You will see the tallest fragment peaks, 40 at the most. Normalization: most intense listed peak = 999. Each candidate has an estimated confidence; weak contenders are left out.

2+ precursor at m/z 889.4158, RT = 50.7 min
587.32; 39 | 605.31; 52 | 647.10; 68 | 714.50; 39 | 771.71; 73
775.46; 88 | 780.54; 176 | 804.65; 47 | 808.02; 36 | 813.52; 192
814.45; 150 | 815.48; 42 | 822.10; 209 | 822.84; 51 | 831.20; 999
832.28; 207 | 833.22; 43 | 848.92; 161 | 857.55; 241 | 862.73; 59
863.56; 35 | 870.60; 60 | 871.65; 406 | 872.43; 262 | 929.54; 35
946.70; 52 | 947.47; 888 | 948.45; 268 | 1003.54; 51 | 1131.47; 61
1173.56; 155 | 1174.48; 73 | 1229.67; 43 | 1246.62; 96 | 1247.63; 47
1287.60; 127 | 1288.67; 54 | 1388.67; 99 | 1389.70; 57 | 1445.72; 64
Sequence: IGFDVDKGDPENTGNTV, probability 99%
Formula: C75H116N20O30
Explained intensity: 58%
Source protein: Glycosyltransferase involved in cell wall bisynthesis (SAMN02745229_02755, A0A1M5ZW66)
Protein positions: 310-326
Observed mass: 1776.817 Da
Stretches of unproven order: I1-V5, G8-D9, P10-E11, T16-V17
Matched peaks: 605.31: y6; 1003.54: y10; 1131.47: y11; 1246.62: y12; 775.46: b7; 947.47: b9; 1173.56: b11; 1287.60: b12; 1388.67: b13; 1445.72: b14; 780.54: b15++; 1229.67: y12-NH3; 831.20: y8 or b16++; 948.45: b9 isotope; 1174.48: b11 isotope; 1247.63: y12 isotope; 1288.67: b12 isotope; 1389.70: b13 isotope

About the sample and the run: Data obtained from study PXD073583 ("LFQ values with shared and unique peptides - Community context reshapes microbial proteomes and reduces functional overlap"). Sample conditions: medium: YCFA medium. The protein sample was treated with trypsin for digestion. Fragmentation type: CID. MS2 resolution: low (0.5 m/z tolerance).